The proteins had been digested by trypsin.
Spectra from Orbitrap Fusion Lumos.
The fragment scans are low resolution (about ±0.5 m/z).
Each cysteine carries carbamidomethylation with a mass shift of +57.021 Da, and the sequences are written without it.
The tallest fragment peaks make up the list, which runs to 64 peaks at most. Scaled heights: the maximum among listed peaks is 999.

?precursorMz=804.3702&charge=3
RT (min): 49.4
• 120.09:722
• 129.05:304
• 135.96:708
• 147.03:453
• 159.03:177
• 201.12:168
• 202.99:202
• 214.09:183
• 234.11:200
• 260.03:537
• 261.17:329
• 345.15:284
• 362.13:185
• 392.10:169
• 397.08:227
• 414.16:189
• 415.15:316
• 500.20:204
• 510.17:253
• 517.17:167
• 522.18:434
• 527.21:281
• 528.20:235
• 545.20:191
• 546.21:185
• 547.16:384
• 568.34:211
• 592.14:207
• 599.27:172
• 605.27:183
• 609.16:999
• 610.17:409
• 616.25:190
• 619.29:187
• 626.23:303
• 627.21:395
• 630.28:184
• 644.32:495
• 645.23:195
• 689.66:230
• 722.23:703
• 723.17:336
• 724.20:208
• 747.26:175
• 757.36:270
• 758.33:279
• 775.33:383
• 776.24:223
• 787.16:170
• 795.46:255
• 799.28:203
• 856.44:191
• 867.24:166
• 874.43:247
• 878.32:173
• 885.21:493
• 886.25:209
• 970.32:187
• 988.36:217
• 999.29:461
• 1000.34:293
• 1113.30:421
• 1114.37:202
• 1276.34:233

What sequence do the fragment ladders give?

From precursor m/z 804.3702 and charge 3+, the neutral mass comes to 2410.089 Da.

y series, reading in from the C-terminus, initial value water plus a proton (19.018):
y1 147.03: +128.01 = K/Q
y3 362.13: +215.10 = a gap that fits K/Q + S, or N + T (order open)
y4 522.18: +160.05 = C(+57.02)
y5 609.16: +86.98 = S
y6 722.23: +113.07 = L/I
y7 885.21: +162.98 = Y
y8 999.29: +114.08 = N
y9 1113.30: +114.01 = N
y10 1276.34: +163.04 = Y
Last y ion to whole peptide (MH+): 1134.76 = an open gap

b-ion ladder, read starting at the N-terminus, from a single proton (1.007):
b? 545.20: +544.19 = an open gap
b? 644.32: +99.12 = V
b? 775.33: +131.01 = M
b? 874.43: +99.10 = V
b? 988.36: +113.93 = N

b 988.36 plus y 1276.34 differs from the neutral mass plus two protons by 147.40 = F

Together the steps give <gap 544.19>VMVNFYNNYLSC<gap 215.10>(K/Q), with each open stretch written as its mass. L stands for leucine or isoleucine, which have the same mass.

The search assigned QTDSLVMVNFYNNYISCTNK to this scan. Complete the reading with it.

544.19 = QTDSL (calculated 544.249)
215.10 = TN (calculated 215.091)
Total: 2410.093 Da calculated, 2410.089 Da from the precursor.

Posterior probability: 99%
Fragment assignments:
m/z 609.16: y5
m/z 120.09: imm(F)
m/z 135.96: imm(Y)
m/z 722.23: y6
m/z 644.32: b6
m/z 885.21: y7
m/z 999.29: y8
m/z 147.03: y1
m/z 522.18: y4
m/z 1113.30: y9
m/z 610.17: y5 iso1
m/z 627.21: b6-NH3
m/z 775.33: b7
m/z 723.17: y6 iso1
m/z 129.05: y1-H2O
m/z 626.23: b6-H2O
m/z 1000.34: y8 iso1
m/z 345.15: b3 or y3-NH3
m/z 527.21: b5-H2O
m/z 758.33: b7-NH3
m/z 757.36: b7-H2O
m/z 874.43: b8
m/z 1276.34: y10
m/z 776.24: b7 iso1
m/z 988.36: b9
m/z 568.34: b10 2+
m/z 886.25: y7 iso1
m/z 592.14: y5-NH3
m/z 500.20: y8 2+
m/z 1114.37: y9 iso1
m/z 645.23: b6 iso1
m/z 856.44: b8-H2O
m/z 545.20: b5
m/z 616.25: a6
m/z 414.16: b4-H2O
m/z 970.32: b9-H2O
m/z 362.13: y3
m/z 747.26: a7
m/z 517.17: a5
m/z 867.24: y7-H2O